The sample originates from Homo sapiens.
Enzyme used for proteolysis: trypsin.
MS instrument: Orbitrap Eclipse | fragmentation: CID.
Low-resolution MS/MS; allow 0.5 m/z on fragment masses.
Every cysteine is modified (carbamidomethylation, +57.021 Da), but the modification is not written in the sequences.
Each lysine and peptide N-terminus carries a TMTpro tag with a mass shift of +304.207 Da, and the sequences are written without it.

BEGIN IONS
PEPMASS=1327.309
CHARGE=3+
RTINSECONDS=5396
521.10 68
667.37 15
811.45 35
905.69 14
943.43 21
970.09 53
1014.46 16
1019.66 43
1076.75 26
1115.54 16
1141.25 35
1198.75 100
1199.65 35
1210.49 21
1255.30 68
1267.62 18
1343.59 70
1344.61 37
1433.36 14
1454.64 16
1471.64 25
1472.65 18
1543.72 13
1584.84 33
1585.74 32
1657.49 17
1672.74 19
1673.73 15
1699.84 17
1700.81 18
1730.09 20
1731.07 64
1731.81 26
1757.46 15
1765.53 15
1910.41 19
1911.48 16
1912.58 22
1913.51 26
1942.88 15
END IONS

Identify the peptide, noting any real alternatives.
YITEPEMVFEEHEVNEDIQPMTAFESEK
Assignment confidence: 99%

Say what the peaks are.
667.37 y3 | 811.45 b4 | 943.43 y5 | 970.09 b13^2 | 1014.46 y6 | 1019.66 b14^2 | 1076.75 b15^2 | 1115.54 y7 | 1141.25 b16^2 | 1198.75 b17^2 | 1210.49 y18-17^2 or y18-18^2 | 1255.30 b18^2 | 1267.62 b8 | 1343.59 y9 | 1344.61 y9 iso1 | 1433.36 b21^2 | 1454.64 y10-17 | 1471.64 y10 | 1472.65 y10 iso1 | 1543.72 b10 | 1584.84 y11 | 1585.74 y11 iso1 | 1657.49 b25^2 | 1672.74 b11 | 1673.73 b11 iso1 | 1699.84 y12 | 1765.53 b27^2 | 1942.88 y14